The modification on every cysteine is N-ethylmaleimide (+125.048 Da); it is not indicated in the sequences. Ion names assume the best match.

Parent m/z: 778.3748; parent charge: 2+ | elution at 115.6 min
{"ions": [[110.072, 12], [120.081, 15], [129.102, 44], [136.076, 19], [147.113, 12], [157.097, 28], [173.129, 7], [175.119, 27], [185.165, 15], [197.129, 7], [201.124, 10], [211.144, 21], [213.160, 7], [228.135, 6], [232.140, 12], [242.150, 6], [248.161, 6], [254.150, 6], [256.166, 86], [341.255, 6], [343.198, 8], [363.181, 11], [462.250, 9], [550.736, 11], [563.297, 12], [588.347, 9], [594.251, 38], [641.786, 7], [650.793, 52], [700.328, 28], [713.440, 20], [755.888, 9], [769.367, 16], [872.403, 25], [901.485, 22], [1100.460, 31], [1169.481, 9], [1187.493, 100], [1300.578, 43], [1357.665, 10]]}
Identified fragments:
ion	m/z
y10	1187.493
b3	256.166
y11++	650.793
a2	129.102
y11	1300.578
y10++	594.251
y9	1100.460
b2	157.097
y12++	700.328
y1	175.119
y8	872.403
prec-H2O++	769.367
internal VI-CO	185.165
Imm-H	110.072
y5	563.297
y2	232.140
y9++	550.736
y3	363.181
internal IS	201.124
y10-H2O	1169.481
y4	462.250
y11-H2O++	641.786
internal IS-CO	173.129
internal VI	213.160
Top candidate: GVVISCGDHTVMGR
Probability: 0.99
Next best: nothing close
Modifications: only the fixed ones
Formula: C64H106N20O21S2
Theoretical neutral mass: 1554.7283 Da
Precursor error: +4.3 ppm
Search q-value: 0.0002
Order not fixed by the main ion series: G1-V2, G7-H9

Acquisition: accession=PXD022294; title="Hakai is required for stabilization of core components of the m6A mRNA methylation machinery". This one is from Drosophila melanogaster. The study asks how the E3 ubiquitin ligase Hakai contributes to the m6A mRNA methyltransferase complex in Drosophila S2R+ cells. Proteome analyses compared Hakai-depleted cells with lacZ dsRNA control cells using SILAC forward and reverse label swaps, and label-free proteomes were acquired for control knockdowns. Recorded for this sample: strain: S2R+; material: cells; genotype: control knockdown (lacZ dsRNA). Protease for the digest: trypsin. The fragmentation method was HCD, and the measurements were made on Q Exactive Plus.